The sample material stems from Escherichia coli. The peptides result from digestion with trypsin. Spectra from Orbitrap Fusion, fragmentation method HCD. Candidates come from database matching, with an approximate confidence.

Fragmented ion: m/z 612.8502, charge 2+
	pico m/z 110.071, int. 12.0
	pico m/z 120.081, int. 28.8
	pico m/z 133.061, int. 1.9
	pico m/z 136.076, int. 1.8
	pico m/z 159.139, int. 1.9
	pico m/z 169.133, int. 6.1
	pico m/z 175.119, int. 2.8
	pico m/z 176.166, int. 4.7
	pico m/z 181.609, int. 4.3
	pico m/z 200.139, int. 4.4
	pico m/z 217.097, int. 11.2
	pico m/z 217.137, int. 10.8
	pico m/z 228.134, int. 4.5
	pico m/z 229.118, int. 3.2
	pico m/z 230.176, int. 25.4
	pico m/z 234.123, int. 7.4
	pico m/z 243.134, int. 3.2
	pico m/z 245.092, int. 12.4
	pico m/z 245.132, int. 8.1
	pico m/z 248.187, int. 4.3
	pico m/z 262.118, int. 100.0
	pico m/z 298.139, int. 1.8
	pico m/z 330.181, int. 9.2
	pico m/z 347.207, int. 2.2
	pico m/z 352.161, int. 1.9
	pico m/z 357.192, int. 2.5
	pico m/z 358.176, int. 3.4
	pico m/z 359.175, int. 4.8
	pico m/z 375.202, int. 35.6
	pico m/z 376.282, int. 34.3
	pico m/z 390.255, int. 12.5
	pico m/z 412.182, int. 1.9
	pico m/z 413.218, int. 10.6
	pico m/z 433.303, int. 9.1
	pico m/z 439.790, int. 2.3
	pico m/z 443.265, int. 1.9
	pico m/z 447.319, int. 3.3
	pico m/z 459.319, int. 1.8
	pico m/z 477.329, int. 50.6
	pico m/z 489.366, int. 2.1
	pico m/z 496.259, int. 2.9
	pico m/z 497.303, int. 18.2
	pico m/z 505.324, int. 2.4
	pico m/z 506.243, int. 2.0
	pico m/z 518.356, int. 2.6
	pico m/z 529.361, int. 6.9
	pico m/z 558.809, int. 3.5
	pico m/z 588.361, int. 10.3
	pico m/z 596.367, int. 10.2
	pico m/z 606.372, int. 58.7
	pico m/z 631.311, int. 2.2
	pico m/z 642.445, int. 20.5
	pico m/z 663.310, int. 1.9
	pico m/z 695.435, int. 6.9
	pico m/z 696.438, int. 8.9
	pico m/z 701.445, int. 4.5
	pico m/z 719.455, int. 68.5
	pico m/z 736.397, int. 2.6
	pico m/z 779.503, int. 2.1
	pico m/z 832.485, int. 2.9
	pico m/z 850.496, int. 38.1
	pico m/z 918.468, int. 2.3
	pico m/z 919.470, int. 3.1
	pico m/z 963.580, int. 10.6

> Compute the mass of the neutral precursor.
Applying (m/z − 1.00728) × 2 yields 1223.686 Da.

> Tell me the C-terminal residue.
K, lysine.

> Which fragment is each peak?
imm. F at 120.08, internal NL-CO at 200.14, internal LM-CO at 217.14, internal NL at 228.13, a2 at 234.12, internal LE at 243.13, b2-NH3 at 245.09, internal LM at 245.13, b2 at 262.12, a3 at 347.21, b3-H2O at 357.19, b3-NH3 at 358.18, internal NLM at 359.18, b3 at 375.20, y1 at 376.28, y2-H2O at 459.32, y2 at 477.33, b4 at 506.24, y3-H2O at 588.36, y3 at 606.37, y4-H2O at 701.45, y4 at 719.46, y5-H2O at 832.49, y5 at 850.50, y6 at 963.58

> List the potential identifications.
{"FNLMLETK[TMT6plex]": "high"}

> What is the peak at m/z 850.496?
The signal at m/z 850.496 is annotated y5: the last 5 residues (MLETK), charge 1+.

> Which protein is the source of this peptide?
Dihydrolipoyl dehydrogenase (lpdA, P0A9P2), residues 230 to 237.

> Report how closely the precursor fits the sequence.
The error is +5.8 ppm, given a calculated m/z of 612.8466.

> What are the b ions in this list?
b2, b3 and b4.